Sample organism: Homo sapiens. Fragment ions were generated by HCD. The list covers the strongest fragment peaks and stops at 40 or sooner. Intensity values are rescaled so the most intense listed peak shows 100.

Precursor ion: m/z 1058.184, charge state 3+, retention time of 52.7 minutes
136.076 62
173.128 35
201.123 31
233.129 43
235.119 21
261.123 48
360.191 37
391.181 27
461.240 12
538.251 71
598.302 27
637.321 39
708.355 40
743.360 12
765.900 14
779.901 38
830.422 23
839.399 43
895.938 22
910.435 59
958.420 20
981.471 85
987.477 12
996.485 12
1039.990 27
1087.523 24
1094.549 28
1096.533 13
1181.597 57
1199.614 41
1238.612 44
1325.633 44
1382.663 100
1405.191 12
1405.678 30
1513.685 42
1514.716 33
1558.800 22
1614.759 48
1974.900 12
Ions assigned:
mz,ion
136.076,Y immonium
173.128,a2
201.123,b2
233.129,int(YP-CO)
235.119,int(PH)
261.123,int(YP)
360.191,int(PYV)
391.181,y3
461.240,b4
538.251,y4
598.302,b5
637.321,y5
708.355,y6
779.901,b14++
830.422,b15++
839.399,y7
895.938,b16++
910.435,y8
958.420,b9
981.471,y9
987.477,y19++
996.485,b19++
1039.990,b20++
1087.523,b21-H2O++
1094.549,y10
1096.533,b21++
1181.597,y11
1199.614,b11
1238.612,y12
1325.633,y13
1382.663,y14
1405.191,y27++
1513.685,y15
1558.800,b14
1614.759,y16
1974.900,b19-NH3
Interpretation: SIYPHGSTDKLPYVTMGSGSLAAMAVFEDK (very high, 99%)
Modified residues: none | Theoretical neutral mass: 3171.5257 Da | Share of listed intensity explained: 94% | Backbone bonds with an ion: 20 of 29 | From protein: Proteasome subunit beta type-7 (PSMB7, Q99436) | Protein positions: 155-184 | Observed mass: 3171.530 Da | Order not fixed by the main ion series: S1-I2, G6-D9, K10-L11, P12-V14, E28-K30